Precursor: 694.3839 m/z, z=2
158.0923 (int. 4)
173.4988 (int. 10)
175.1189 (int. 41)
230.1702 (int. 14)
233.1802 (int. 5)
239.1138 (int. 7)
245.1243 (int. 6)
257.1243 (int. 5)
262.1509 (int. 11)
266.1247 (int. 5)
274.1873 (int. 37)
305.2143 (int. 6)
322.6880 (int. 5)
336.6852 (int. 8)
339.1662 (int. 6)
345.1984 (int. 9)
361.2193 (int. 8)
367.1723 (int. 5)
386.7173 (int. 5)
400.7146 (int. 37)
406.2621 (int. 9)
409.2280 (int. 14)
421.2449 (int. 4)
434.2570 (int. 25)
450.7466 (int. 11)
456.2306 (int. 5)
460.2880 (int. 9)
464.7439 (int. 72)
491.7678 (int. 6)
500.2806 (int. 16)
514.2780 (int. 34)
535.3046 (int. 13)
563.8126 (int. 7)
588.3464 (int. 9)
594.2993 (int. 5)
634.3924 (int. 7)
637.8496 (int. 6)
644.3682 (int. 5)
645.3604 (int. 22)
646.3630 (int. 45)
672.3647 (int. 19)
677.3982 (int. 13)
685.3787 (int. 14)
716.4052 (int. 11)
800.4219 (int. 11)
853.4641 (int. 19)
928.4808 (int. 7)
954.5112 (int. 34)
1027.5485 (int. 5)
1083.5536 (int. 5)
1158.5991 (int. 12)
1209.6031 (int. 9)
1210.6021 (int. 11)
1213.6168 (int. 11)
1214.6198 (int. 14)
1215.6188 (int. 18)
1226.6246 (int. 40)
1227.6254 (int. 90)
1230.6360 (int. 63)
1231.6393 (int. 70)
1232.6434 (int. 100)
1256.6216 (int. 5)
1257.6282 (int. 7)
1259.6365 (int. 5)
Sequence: [+304.2071]-ETHQQVVSR
Assignment confidence: almost certain, 99%
Modifications: a TMTpro tag on the N-terminus | Chemical formula: C52[13C]7H99N17[15N]2O19 | Precursor error: -0.6 ppm | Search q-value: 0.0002 | From protein: Na(+)/H(+) exchange regulatory cofactor NHE-RF1 (Nherf1, Q9JJ19) | Position in protein: 70-78 | Species: Rattus norvegicus | Neutral mass: 1386.753 Da
Fragment matches: 158.09 y1-NH3 | 175.12 y1 | 245.12 y2-NH3 | 262.15 y2 | 305.21 cleaved tag | 361.22 y3 | 367.17 int THQ | 400.71 b4 2+ | 406.26 a1 | 434.26 b1 | 456.23 b5-NH3 2+ | 460.29 y4 | 464.74 b5 2+ | 514.28 b6 2+ | 535.30 b2 | 563.81 b7 2+ | 588.35 y5 | 644.37 a3 | 672.36 b3 | 685.38 parent-H2O 2+ | 716.41 y6 | 800.42 b4 | 853.46 y7 | 928.48 b5 | 954.51 y8 | 1027.55 b6

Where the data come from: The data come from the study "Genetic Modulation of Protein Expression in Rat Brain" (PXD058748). The sample originates from Rattus norvegicus. The proteins were cleaved with trypsin. The peptide ions were fragmented by HCD; the mass spectrometer was Orbitrap Fusion.